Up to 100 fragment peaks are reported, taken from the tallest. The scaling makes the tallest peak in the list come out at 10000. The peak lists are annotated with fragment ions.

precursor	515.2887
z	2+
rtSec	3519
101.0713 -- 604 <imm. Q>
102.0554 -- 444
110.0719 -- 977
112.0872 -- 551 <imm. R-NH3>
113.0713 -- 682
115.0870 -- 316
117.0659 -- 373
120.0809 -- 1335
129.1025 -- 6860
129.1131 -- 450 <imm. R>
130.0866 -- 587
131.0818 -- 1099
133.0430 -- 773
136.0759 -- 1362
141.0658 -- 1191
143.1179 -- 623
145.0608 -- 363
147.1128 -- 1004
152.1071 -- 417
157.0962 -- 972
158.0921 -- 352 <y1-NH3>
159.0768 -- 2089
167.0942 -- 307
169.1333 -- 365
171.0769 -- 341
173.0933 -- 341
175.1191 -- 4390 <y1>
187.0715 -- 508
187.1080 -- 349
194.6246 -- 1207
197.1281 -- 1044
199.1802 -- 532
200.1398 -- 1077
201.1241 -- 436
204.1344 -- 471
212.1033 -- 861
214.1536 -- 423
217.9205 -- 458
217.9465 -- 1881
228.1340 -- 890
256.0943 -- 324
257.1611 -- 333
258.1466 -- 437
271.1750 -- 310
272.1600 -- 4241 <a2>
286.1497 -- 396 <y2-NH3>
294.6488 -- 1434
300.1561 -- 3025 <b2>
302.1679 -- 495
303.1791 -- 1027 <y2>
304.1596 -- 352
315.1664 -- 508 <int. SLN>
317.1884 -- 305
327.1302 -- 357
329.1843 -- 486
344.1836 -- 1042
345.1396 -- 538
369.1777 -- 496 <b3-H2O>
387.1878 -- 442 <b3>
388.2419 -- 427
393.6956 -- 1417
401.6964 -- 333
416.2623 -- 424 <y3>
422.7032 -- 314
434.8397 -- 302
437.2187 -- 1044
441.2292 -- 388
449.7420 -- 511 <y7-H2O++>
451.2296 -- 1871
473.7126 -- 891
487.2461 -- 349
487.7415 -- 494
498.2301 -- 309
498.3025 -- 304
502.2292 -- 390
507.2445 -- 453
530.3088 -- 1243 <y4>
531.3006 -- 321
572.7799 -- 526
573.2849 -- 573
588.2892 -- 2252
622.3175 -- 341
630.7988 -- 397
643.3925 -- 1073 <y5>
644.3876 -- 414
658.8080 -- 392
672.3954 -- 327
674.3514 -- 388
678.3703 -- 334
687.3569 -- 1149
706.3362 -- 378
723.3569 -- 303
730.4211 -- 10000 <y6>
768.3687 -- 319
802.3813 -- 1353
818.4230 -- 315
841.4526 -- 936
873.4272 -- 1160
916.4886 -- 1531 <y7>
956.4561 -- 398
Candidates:
1. LE[+57.0215]SLNIQR | moderate
2. [+57.0215]-LESLNIQR | very weak
Too few site-determining ions to place the modification firmly.
Source protein: Eukaryotic translation initiation factor 3 subunit A (EIF3A, Q14152)

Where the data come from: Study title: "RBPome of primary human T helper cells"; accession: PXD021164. Species: Homo sapiens. The sample: material: CD4+ T helper cells (TH0 culture); treatment: UV crosslinking; extract: oligo-dT RNA interactome capture eluate, RNase treated. Peptides were generated by digestion with trypsin. Spectra were acquired by HCD fragmentation; the instrument was Q Exactive HF.